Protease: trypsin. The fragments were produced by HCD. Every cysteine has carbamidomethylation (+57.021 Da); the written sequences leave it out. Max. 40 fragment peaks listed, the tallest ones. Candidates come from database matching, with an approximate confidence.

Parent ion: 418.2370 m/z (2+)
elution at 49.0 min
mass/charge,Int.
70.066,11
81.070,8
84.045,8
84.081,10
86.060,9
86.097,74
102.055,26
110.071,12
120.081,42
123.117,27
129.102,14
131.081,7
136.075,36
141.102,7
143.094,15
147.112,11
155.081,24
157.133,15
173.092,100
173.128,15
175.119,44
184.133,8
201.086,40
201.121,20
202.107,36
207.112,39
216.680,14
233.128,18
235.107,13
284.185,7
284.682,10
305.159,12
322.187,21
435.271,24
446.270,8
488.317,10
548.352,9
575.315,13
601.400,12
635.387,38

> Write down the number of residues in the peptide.
Length: 7 residues.

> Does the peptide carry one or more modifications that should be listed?
No modifications to list.

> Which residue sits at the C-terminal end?
Arginine, symbol R.

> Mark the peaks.
175.119 is y1+ +R, 322.187 is y2+ +F, 435.271 is y3+ +I, 548.352 is y4+ +L, 635.387 is y5+ +S, 201.086 is b2+ +AE, 305.159 is y2-NH3+, 173.092 is a2+, 173.128 is SL-CO internal, 201.121 is SL internal, 84.045 is E-H2O immonium, 86.097 is L/I immonium, 102.055 is E immonium, 120.081 is F immonium

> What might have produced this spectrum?
AESLIFR (99%)

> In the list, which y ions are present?
y1, y2, y3, y4 and y5.

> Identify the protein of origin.
S-methyl-5'-thioadenosine phosphorylase (Mtap, Q9CQ65), residues 181 to 187.

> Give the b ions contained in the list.
b2.

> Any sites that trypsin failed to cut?
No missed sites.